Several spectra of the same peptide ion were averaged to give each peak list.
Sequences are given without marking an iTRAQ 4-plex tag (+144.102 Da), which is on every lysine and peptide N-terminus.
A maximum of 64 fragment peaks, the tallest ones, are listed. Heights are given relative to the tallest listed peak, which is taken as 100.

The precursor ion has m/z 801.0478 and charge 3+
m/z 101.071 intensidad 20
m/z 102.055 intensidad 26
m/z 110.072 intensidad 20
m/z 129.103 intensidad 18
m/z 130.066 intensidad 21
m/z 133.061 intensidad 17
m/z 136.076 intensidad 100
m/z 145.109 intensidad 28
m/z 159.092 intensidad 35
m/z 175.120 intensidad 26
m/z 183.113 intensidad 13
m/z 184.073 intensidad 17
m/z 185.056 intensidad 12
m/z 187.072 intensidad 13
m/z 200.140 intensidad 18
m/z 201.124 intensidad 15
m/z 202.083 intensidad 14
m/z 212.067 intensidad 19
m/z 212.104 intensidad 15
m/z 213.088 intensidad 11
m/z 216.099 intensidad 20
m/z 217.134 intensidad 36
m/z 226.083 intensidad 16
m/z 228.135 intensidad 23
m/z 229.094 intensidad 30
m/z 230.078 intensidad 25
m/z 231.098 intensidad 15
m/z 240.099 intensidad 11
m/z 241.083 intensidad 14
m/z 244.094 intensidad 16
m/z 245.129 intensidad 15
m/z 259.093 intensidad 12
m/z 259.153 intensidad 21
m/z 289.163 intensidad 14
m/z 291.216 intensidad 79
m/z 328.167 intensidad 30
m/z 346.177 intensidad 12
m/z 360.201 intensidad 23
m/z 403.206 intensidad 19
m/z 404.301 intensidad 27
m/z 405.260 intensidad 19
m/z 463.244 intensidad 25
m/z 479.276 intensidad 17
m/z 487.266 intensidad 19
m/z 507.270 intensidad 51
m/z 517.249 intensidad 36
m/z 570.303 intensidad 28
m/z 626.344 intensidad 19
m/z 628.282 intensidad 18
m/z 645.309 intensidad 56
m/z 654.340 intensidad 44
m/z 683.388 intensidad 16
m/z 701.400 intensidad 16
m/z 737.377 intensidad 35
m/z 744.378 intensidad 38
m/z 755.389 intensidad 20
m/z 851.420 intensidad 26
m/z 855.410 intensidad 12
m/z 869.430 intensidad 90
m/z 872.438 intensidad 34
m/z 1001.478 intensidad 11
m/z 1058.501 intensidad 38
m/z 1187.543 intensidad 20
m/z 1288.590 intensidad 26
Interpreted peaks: y1+ = 175.120 | y2+ = 289.163 | y3+ = 403.206 | y4+ = 517.249 | y5+ = 645.309 | y6+ = 744.378 | y7+ = 872.438 | y8+ = 1001.478 | y9+ = 1058.501 | y10+ = 1187.543 | y11+ = 1288.590 | b1+ = 259.153 | b2+ = 360.201 | b3+ = 507.270 | b4+ = 654.340 | b5+ = 755.389 | b6+ = 869.430 | y5-NH3+ = 628.282 | y7-NH3+ = 855.410 | b5-H2O+ = 737.377 | b6-H2O+ = 851.420 | a3+ = 479.276 | a4+ = 626.344 | internal EG = 187.072 | internal QV-CO = 200.140 | internal NP = 212.104 | internal TE-H2O = 213.088 | internal TN = 216.099 | internal PF-CO = 217.134 | internal QV = 228.135 | internal NN = 229.094 | internal TE = 231.098 | internal PF = 245.129 | internal PFT-H2O = 328.167 | internal PFT = 346.177 | immonium Q = 101.071 | immonium E = 102.055 | cleaved tag = 145.109
What it could be:
  NTFFTNPFTEGEQVQNNNR, 0.99
Mods: only the fixed ones | Theoretical neutral mass: 2400.1216 Da | Explained intensity: 62% | Bond coverage: 17 of 18

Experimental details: The sample originates from Plasmodium falciparum. Fragmented using HCD.